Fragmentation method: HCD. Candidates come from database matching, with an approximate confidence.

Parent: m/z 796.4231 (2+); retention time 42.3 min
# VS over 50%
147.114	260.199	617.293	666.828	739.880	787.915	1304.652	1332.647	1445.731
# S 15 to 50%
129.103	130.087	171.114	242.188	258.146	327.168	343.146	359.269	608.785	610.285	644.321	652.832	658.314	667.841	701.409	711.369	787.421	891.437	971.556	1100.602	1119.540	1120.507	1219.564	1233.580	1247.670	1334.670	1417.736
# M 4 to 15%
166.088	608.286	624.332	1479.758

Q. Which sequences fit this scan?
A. IGSSFENRPMNVLK (prob. 99%)

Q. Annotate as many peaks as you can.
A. 147.114: y(1) | 617.293: b(11)++ | 260.199: y(2) | 1332.647: b(12) | 666.828: b(12)++ | 739.880: y(13)++ | 1445.731: b(13) | 1304.652: a(12) | 787.915: precursor-NH3++ | 129.103: y(1)-H2O | 1233.580: b(11) | 130.087: y(1)-NH3 | 891.437: b(8) | 171.114: b(2) | 971.556: y(8) | 787.421: precursor-H2O++ | 701.409: y(6) | 1100.602: y(9) | 711.369: y(12)++ | 1247.670: y(10) | 608.785: b(11)-NH3++ | 1417.736: a(13) | 658.314: b(12)-NH3++ | 343.146: internal-PMN | 1119.540: b(10) | 242.188: y(2)-H2O | 327.168: b(4)-H2O | 359.269: y(3) | 258.146: b(3) | 624.332: y(10)++ | 608.286: b(11)-H2O++

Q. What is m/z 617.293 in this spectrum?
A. Assignment for m/z 617.293: b(11)++, i.e. the first 11 residues (IGSSFENRPMN), charge 2+.

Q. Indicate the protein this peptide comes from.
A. Carboxypeptidase A2 (CPA2, P48052), residues 149 to 162.

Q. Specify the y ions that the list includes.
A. y1, y2, y3, y6, y8, y9, y10, y12 and y13.

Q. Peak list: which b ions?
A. b2, b3, b8, b10, b11, b12 and b13.